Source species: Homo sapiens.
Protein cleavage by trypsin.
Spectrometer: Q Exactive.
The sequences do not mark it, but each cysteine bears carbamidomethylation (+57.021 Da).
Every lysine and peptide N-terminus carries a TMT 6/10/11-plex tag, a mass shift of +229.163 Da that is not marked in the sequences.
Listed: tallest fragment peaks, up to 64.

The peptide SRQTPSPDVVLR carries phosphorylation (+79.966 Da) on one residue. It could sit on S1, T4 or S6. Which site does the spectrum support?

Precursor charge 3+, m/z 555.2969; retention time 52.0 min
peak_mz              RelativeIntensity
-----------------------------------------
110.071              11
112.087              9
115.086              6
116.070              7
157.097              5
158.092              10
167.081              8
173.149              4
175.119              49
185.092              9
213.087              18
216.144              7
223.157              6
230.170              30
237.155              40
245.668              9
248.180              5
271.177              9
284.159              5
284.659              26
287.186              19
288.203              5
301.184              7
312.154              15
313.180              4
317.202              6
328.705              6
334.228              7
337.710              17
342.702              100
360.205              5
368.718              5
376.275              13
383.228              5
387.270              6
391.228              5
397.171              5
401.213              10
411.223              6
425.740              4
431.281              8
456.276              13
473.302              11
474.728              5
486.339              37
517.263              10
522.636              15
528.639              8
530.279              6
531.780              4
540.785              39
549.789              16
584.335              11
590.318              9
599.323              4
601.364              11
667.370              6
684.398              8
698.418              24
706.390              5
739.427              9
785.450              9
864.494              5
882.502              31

Answer: T4 (SRQT[+79.9663]PSPDVVLR). It is T4, and not S6, that fits y7+ at 785.450 and y8+ at 882.502. Fits T4, not S1: b2++ at 237.155, b1+ at 317.202 and b2+ at 473.302.

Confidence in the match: 0.99
Fragment assignments:
mz,ion
112.087,R-NH3 immonium
157.097,int. PS-CO
158.092,y1-NH3+
167.081,int. PS-H2O
175.119,y1+
185.092,int. PS
213.087,int. PD
230.170,tag ion
237.155,b2++
271.177,y2-NH3+
288.203,y2+
301.184,b3++
312.154,int. PDV
317.202,b1+
342.702,b4-H3PO4++
387.270,y3+
391.228,b5-H3PO4++
397.171,int. PSPD
411.223,int. PDVV
456.276,b2-NH3+
473.302,b2+
474.728,b6-H2O++
486.339,y4+
522.636,precursor-H3PO4+++
540.785,b8-H3PO4++
584.335,b3-NH3+
590.318,b9-H3PO4++
601.364,b3+
684.398,b4-H3PO4+
698.418,y6+
785.450,y7+
864.494,y8-H2O+
882.502,y8+